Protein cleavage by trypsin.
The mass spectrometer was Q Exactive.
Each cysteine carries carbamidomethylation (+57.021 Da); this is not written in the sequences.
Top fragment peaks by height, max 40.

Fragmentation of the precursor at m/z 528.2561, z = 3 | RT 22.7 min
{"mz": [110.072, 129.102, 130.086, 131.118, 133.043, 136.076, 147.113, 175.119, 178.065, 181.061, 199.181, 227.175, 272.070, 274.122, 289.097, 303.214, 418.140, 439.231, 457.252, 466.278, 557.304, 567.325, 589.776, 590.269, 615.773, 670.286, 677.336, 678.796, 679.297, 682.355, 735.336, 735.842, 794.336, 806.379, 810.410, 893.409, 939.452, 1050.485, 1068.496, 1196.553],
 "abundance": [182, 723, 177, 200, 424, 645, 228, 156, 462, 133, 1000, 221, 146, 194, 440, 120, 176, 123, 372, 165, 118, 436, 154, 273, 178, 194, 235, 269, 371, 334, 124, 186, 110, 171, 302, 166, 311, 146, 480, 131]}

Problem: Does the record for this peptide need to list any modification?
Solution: No.

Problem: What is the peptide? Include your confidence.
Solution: ILCQEEQDTYRK
Match probability: 0.99
Other possibilities: nothing close

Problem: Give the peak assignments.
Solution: 147.113 y1, 303.214 y2, 466.278 y3, 567.325 y4, 682.355 y5, 810.410 y6, 939.452 y7, 1068.496 y8, 1196.553 y9, 678.796 y10 2+, 735.336 y11 2+, 227.175 b2, 129.102 y1-H2O, 130.086 y1-NH3, 1050.485 y8-H2O, 589.776 y9-H2O 2+, 590.269 y9-NH3 2+, 670.286 y10-NH3 2+, 199.181 a2, 274.122 LC internal, 289.097 CQ internal, 418.140 CQE internal, 133.043 immonium C(cam), 136.076 immonium Y, 679.297 y10 2+ isotope, 735.842 y11 2+ isotope

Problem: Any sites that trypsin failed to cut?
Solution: 1, C-terminal to R11.

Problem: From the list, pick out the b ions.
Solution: b2.